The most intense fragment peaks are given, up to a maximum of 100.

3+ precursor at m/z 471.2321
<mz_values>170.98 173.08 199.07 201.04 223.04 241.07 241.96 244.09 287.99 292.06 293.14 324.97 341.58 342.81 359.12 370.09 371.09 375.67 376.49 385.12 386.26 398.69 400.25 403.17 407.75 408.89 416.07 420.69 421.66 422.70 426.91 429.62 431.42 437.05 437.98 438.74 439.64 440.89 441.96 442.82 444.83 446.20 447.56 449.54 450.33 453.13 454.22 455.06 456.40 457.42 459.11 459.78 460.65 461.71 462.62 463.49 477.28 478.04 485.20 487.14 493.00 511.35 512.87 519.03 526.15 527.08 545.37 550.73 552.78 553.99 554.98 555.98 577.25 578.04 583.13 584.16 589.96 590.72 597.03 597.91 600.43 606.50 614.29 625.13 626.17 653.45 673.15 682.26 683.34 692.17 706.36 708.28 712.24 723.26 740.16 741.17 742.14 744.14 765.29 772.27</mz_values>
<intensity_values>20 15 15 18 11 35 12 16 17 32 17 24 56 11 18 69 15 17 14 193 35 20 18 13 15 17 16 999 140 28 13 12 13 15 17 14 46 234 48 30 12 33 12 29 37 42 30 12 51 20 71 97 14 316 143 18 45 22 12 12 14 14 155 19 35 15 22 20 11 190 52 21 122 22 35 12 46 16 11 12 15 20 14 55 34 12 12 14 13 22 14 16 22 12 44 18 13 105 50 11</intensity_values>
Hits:
* EEEAIASVHEAAR, 99%
Mods: none
Intensity explained: 36%
From protein: NADP-dependent oxidoreductase domain-containing protein (KP509_17G051000, A0A8T2SVP6)
Order not fixed by the main ion series: S7-H9, E10-R13
Ion assignments: y8²⁺ at 420.69, y7²⁺ at 385.12, y10²⁺ at 512.87, y11²⁺ at 577.25, b4 at 459.11, b3-H2O at 370.09, y9²⁺ at 477.28, b2-H2O at 241.07, y4 at 446.20, b3-H2O M+1 at 371.09

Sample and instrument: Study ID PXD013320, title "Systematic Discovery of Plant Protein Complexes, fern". The origin of the sample is Ceratopteris richardii. Experimental condition: run type: fraction series; material: frond extract; extract: native extract, size exclusion chromatography. Cleavage enzyme: trypsin. Spectrometer: Orbitrap Fusion. The fragment scans are low resolution (about ±0.5 m/z).